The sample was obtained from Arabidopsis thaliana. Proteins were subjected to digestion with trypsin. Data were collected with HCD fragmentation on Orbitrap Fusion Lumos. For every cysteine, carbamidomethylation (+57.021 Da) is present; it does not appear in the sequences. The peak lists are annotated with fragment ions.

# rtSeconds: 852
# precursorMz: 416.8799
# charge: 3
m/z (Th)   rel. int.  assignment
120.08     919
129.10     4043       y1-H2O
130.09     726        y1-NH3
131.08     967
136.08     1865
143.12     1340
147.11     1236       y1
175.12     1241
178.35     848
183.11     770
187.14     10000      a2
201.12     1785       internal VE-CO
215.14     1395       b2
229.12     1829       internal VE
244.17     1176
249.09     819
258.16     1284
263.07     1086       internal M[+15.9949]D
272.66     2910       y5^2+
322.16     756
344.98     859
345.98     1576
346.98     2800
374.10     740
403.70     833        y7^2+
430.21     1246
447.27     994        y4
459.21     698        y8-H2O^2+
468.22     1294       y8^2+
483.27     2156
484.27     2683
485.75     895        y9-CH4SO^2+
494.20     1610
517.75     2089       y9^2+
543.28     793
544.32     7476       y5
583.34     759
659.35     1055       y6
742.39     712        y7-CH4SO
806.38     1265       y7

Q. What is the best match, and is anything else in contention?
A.
1) TIVEM[+15.9949]DPGSRK, secure

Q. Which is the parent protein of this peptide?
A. Peroxidase 3 (PER3, O23044), residues 239 to 249; the same sequence is also encoded elsewhere (other genes: 2).

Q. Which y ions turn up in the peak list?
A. y1, y4, y5, y6, y7, y8 and y9.